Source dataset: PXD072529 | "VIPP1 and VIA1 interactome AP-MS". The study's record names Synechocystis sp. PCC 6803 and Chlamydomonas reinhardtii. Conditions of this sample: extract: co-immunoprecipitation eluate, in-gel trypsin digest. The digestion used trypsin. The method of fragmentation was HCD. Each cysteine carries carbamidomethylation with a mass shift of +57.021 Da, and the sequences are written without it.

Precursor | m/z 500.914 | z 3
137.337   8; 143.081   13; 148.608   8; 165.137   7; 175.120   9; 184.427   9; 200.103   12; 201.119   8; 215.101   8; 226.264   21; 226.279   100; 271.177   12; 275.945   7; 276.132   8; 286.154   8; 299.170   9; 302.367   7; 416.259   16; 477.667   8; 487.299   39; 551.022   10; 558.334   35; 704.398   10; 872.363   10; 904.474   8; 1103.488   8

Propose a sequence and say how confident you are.
- AAGVVDEDDAAALQR - 99%

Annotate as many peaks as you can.
b2 (143.08) | y1 (175.12) | b3 (200.10) | a4 (271.18) | y2-NH3 (286.15) | b4 (299.17) | y3 (416.26) | y4 (487.30) | y5 (558.33) | b9 (872.36) | y10 (1103.49)